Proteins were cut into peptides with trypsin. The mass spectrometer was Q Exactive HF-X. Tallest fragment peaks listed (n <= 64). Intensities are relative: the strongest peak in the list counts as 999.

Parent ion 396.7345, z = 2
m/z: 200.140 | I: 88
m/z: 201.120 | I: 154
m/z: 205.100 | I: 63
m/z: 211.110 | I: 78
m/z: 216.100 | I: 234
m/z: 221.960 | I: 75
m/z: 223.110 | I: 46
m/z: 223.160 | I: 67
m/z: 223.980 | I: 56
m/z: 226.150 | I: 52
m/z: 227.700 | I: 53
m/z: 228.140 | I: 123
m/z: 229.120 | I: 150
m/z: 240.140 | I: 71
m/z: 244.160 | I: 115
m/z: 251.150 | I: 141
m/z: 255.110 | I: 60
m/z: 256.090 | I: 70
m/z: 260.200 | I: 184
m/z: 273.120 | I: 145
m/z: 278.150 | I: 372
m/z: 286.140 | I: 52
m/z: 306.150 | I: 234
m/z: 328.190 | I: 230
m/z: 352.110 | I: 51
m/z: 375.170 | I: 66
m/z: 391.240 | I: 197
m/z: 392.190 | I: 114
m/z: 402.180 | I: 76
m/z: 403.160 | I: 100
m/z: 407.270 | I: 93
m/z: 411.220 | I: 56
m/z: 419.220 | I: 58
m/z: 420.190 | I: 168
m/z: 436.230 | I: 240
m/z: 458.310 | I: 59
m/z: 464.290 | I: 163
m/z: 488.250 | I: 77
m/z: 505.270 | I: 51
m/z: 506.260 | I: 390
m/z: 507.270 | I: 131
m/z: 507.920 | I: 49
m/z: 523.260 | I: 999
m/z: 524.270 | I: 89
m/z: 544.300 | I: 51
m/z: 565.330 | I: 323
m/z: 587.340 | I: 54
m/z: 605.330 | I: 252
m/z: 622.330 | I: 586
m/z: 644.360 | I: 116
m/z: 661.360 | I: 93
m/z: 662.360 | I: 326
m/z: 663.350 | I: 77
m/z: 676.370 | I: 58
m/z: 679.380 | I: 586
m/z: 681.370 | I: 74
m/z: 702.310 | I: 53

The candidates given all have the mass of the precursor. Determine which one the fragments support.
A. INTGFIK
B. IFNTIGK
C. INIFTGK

A fits best. Number of matched b and y ions: 5 for A, 1 for B and 2 for C.

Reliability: very strong, 99%
Fragment annotation: 260.200 y2; 407.270 y3; 464.290 y4; 565.330 y5; 679.380 y6; 228.140 b2; 661.360 y6-H2O; 662.360 y6-NH3; 211.110 b2-NH3; 200.140 a2; 255.110 internal NTG-H2O; 273.120 internal NTG; 420.190 internal NTGF